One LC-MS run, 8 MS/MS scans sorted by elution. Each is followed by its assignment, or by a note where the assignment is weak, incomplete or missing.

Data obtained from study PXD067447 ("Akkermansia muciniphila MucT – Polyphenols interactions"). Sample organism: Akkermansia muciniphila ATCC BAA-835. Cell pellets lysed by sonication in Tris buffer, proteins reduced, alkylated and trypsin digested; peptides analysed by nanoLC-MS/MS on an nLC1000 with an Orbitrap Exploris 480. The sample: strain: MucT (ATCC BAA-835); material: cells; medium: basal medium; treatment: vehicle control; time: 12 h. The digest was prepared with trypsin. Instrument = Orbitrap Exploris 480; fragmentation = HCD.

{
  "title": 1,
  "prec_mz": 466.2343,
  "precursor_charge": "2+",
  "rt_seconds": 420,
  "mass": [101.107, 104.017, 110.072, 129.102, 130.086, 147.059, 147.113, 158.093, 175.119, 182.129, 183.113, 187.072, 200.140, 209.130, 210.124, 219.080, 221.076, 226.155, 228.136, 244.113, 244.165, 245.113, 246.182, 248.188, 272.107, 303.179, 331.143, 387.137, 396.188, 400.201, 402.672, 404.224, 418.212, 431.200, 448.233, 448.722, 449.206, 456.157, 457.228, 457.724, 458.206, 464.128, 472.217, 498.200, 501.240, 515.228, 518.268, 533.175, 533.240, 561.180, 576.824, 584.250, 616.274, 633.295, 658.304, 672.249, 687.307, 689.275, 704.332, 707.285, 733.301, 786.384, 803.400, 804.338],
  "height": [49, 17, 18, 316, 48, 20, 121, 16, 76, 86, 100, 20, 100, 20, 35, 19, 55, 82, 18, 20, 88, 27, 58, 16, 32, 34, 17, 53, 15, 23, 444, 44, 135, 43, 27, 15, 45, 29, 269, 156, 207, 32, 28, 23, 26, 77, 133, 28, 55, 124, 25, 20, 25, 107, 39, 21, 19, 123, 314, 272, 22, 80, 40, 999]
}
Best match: QVADNTGAR (very high)
Molecular formula: C36H62N14O15 | Matched intensity: 25%
Marked peaks:
y1: 175.12
y3: 303.18
y4: 404.22
y5: 518.27
y6: 633.30
y7: 704.33
y8: 803.40
b2: 228.14
y1-NH3: 158.09
y5-NH3: 501.24
y6-NH3: 616.27
y7-NH3: 687.31
b2-H2O: 210.12
b4-H2O: 396.19
a2: 200.14
precursor-H2O 2+: 457.23
precursor-NH3 2+: 457.72

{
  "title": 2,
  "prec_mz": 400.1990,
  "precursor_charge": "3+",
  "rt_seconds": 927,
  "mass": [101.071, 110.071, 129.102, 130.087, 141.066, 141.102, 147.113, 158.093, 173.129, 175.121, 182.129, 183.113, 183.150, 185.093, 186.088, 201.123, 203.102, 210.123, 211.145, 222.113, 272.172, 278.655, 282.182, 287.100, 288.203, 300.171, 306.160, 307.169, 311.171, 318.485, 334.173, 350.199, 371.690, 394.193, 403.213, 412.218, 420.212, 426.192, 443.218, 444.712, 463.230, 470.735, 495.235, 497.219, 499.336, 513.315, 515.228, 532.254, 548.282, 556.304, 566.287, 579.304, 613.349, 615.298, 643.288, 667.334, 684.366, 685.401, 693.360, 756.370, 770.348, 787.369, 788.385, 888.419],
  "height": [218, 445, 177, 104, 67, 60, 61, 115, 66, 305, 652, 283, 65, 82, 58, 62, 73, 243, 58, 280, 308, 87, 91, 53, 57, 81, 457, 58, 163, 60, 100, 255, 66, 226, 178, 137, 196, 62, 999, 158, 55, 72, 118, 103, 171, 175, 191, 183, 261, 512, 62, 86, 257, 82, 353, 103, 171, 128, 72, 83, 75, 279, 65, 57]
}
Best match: QVT(-h2o)TCQLHMR (low)
Marked peaks:
y1: 175.12
y2: 306.16
y3: 443.22
y3 2+: 222.11
y4: 556.30
y4 2+: 278.66
y5: 684.37
y6: 787.37
y6 2+: 394.19
y7: 888.42
y7 2+: 444.71
b3: 311.17
b4: 412.22
b5: 515.23
b6: 643.29
b7: 756.37
y1-NH3: 158.09
y3-NH3: 426.19
y5-NH3: 667.33
y5-NH3 2+: 334.17
y6-NH3: 770.35
b2-H2O: 210.12
b5-H2O: 497.22
a1: 101.07
int. VT(-h2o): 183.11
int. T(-h2o)T: 185.09
imm. H: 110.07

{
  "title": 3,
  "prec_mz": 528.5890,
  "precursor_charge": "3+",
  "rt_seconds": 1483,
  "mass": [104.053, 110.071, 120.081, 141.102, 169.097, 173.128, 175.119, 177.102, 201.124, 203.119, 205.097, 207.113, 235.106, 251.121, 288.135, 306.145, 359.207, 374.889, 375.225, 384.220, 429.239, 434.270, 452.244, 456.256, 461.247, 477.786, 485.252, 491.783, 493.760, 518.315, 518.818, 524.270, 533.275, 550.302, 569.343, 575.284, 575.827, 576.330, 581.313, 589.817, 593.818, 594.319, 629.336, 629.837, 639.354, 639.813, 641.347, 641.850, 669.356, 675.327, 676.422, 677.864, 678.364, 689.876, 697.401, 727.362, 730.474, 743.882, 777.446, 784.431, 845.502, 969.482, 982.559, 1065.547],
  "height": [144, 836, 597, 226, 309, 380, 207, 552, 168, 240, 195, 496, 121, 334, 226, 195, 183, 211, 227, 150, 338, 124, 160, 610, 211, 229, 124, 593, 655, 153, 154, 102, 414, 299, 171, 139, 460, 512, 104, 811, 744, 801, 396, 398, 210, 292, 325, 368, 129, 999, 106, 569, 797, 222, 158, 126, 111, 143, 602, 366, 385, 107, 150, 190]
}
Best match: SFAETLVDREC(pam)SR (very low)
Marked peaks:
y1: 175.12
y9 2+: 575.28
y10 2+: 639.81
y11 2+: 675.33
b2: 235.11
b3: 306.15
b3-H2O: 288.14
a2: 207.11
imm. F: 120.08

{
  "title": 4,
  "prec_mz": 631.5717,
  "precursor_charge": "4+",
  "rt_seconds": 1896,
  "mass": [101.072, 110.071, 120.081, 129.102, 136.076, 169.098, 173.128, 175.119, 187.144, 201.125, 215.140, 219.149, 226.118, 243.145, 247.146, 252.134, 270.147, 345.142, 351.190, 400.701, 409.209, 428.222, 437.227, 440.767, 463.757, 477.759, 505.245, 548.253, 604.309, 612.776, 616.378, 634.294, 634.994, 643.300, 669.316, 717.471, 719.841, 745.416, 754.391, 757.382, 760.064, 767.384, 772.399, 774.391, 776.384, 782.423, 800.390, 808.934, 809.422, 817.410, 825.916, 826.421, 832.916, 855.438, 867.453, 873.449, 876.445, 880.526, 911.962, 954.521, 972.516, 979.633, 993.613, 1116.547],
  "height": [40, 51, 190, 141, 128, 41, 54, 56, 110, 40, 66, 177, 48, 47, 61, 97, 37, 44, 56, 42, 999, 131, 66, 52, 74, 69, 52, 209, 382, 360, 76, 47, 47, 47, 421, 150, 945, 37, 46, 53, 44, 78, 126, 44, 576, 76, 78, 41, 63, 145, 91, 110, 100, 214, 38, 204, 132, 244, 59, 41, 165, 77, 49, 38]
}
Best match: NKFDVPATVLTIEYDPNRTC(pam)R (moderate)
Marked peaks:
y1: 175.12
y6: 817.41
y6 2+: 409.21
y8 2+: 548.25
y9 2+: 612.78
y10 2+: 669.32
y11 2+: 719.84
y12 2+: 776.38
y13 2+: 825.92
y14 2+: 876.45
y15 2+: 911.96
b2: 243.15
b4: 505.25
b5: 604.31
b7: 772.40
b8: 873.45
b8 2+: 437.23
b9: 972.52
y6-NH3: 800.39
y12-H2O 2+: 767.38
b2-NH3: 226.12
b7-H2O: 754.39
b8-H2O: 855.44
b8-H2O 2+: 428.22
b9-H2O 2+: 477.76
int. PA: 169.10
int. TV-CO: 173.13
int. LT-CO: 187.14
int. TV: 201.13
int. LT: 215.14
int. PAT-H2O: 252.13
int. PAT: 270.15
int. PNRTC(pam): 643.30
imm. F: 120.08
imm. Y: 136.08
y13 2+ isotope: 826.42

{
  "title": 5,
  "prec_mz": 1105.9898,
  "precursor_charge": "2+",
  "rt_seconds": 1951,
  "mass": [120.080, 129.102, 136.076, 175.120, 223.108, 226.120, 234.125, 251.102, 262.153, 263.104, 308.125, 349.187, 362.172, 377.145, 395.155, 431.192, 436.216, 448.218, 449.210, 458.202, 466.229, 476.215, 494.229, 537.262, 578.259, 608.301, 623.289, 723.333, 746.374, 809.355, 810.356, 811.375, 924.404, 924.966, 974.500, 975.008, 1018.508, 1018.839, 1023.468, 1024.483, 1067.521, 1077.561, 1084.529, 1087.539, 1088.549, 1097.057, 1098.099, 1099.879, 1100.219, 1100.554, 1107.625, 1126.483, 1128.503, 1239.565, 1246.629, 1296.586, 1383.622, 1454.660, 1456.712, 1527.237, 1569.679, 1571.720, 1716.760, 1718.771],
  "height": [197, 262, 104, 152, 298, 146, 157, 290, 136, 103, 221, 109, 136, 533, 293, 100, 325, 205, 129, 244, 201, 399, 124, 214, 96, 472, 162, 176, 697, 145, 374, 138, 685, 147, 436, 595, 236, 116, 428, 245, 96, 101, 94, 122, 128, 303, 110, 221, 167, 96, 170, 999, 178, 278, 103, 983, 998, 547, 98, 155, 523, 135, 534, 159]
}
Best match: SYGSVFDASGLCVNSDATSSSR selected as M+1 (very high)
Molecular formula: C90H140N26O37S | Matched intensity: 64%
Marked peaks:
y1: 175.12
y2: 262.15
y3: 349.19
y4: 436.22
y5: 537.26
y6: 608.30
y7: 723.33
y8: 810.36
y9: 924.40
y10: 1023.47
y11: 1126.48
y12: 1239.57
y13: 1296.59
y14: 1383.62
y15: 1454.66
y16: 1569.68
y17: 1716.76
b2: 251.10
b3: 308.13
b4: 395.16
b5: 494.23
b4-H2O: 377.15
b5-H2O: 476.22
b6-H2O: 623.29
b8-H2O: 809.36
a2: 223.11
a5: 466.23
int. FD: 263.10
int. VFD: 362.17
imm. F: 120.08
imm. Y: 136.08

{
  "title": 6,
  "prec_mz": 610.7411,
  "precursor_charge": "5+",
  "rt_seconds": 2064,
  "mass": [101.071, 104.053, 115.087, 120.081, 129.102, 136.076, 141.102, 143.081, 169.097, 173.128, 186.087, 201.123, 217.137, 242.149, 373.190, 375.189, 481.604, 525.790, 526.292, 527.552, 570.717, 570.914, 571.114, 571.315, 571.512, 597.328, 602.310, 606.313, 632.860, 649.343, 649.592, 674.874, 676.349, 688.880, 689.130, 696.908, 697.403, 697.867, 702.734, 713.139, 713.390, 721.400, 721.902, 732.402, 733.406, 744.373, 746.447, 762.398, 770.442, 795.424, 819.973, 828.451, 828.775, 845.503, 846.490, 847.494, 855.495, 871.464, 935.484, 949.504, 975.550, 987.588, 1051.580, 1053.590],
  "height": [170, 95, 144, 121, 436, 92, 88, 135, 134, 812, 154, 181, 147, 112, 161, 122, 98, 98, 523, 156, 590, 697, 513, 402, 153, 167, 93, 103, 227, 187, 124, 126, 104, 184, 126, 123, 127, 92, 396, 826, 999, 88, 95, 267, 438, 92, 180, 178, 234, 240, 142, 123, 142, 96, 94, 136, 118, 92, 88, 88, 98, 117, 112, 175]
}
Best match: SLPGC(pam)SSLKPGELAVFKANLERLPAPAGR (very low)
Marked peaks:
y12 2+: 632.86
y13 2+: 696.91
y14 2+: 770.44
y15 2+: 819.97
y16 2+: 855.50
y20 2+: 1053.59
y20 3+: 702.73
y27 5+: 570.72
b2: 201.12
y16-H2O 2+: 846.49
a2: 173.13
imm. F: 120.08
y27 5+ isotope: 570.91
y27 5+ 2nd isotope: 571.11
y27 5+ 3rd isotope: 571.32

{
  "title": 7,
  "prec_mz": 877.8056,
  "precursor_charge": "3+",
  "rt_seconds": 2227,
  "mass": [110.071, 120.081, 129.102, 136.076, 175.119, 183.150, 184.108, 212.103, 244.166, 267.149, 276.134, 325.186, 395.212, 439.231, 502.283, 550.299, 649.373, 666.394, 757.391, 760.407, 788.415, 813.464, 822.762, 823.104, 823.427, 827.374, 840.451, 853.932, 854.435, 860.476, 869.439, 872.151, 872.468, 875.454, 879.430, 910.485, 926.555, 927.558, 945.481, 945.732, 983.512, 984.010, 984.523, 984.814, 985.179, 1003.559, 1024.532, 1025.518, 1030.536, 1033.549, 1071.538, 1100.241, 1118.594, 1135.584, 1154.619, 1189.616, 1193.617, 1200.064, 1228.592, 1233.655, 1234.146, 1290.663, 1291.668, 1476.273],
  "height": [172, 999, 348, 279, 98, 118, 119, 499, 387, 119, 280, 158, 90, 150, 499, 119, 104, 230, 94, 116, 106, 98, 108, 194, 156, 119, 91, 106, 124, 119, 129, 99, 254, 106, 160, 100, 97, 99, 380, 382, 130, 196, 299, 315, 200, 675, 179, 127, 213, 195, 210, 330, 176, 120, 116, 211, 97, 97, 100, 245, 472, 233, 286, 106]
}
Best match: (+26)-ANLNKVFLMGNLTADPELRYTPK (high)
Matched intensity: 54%
Marked peaks:
y2: 244.17
y8: 1003.56
y8 2+: 502.28
y9: 1118.59
y10: 1189.62
y11: 1290.66
y17 2+: 983.51
b2: 212.10
b3: 325.19
b4: 439.23
b6: 666.39
b7: 813.46
b8: 926.56
b18 2+: 984.52
y1-H2O: 129.10
y18-NH3 2+: 1024.53
b5-NH3: 550.30
b6-NH3: 649.37
b20-NH3 2+: 1135.58
b22-H2O 2+: 1234.15
a2: 184.11
imm. F: 120.08
imm. Y: 136.08
b8 isotope: 927.56
y17 2+ isotope: 984.01
y11 isotope: 1291.67

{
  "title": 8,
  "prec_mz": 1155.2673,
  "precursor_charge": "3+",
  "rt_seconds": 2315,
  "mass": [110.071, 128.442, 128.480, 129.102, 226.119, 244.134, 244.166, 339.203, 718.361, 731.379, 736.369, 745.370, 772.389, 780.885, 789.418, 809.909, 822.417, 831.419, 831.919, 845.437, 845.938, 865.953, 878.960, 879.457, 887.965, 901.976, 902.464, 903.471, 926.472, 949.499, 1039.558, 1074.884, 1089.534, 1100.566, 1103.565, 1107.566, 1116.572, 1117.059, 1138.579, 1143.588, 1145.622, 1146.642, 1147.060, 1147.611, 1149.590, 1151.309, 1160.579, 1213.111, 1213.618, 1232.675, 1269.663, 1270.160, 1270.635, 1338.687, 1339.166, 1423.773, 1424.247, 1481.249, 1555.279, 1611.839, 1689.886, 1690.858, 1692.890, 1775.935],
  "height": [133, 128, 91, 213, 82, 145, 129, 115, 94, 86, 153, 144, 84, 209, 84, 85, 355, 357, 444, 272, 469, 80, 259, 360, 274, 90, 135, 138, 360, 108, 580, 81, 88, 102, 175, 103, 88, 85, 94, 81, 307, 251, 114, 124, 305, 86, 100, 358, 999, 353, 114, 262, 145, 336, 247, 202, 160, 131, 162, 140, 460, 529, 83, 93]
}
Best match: GVSLFDGLHIPESHATLPSC(pam)VSPATIRIMESK (very low)
Marked peaks:
y10: 1145.62
y11: 1232.68
y15: 1689.89
y15 2+: 845.44
y16 2+: 901.98
y22 2+: 1213.11
y23 2+: 1269.66
b3: 244.13
b8: 789.42
b9: 926.47
b10: 1039.56
b14 2+: 745.37
b15 2+: 780.89
b16 2+: 831.42
b17 2+: 887.97
b21 2+: 1116.57
b3-H2O: 226.12
b4-H2O: 339.20
b14-H2O 2+: 736.37
b16-H2O 2+: 822.42
b17-H2O 2+: 878.96
b21-H2O 2+: 1107.57
a2: 129.10
precursor-NH3 3+: 1149.59
imm. H: 110.07
b16 2+ isotope: 831.92
y15 2+ isotope: 845.94
b17-H2O 2+ isotope: 879.46
y22 2+ isotope: 1213.62
y23 2+ isotope: 1270.16